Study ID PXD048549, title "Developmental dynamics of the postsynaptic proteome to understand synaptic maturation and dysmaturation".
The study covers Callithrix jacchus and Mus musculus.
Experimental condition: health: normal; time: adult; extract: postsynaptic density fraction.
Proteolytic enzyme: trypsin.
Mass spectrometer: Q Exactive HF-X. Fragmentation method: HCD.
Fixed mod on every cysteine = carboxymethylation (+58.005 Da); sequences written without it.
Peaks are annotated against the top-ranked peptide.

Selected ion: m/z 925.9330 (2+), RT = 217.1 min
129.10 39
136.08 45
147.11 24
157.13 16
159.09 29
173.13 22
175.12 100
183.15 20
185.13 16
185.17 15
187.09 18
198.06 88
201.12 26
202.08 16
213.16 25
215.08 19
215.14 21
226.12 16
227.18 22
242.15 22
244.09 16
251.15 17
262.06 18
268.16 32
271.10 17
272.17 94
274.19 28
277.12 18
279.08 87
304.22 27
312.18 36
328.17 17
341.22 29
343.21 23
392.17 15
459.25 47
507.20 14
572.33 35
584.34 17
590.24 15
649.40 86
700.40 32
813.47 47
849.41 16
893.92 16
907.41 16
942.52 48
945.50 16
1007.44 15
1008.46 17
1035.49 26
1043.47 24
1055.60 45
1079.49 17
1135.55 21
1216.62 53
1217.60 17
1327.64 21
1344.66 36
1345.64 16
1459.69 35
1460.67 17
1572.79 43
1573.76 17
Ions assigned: y1 175.12, y2 312.18, y3 459.25, y4 572.33, y5 700.40, y6 813.47, y7 942.52, y8 1055.60, y9 1216.62, y10 1344.66, y11 1459.69, y12 1572.79, b2 279.08, b3 392.17, b4 507.20, y10-NH3 1327.64, b2-CH4SO 215.08, b3-CH4SO 328.17
Leading candidate: MM[Oxidation]LDQCLELQLFHR
Estimated probability: 0.80
Next best: M[Oxidation]MLDQCLELQLFHR (prob. 0.20)
Too few site-determining ions to place the modification firmly.
Protein: Spectrin alpha chain, non-erythrocytic 1 (SPTAN1, F7AZ46); Species: Callithrix jacchus; Observed mass: 1849.851 Da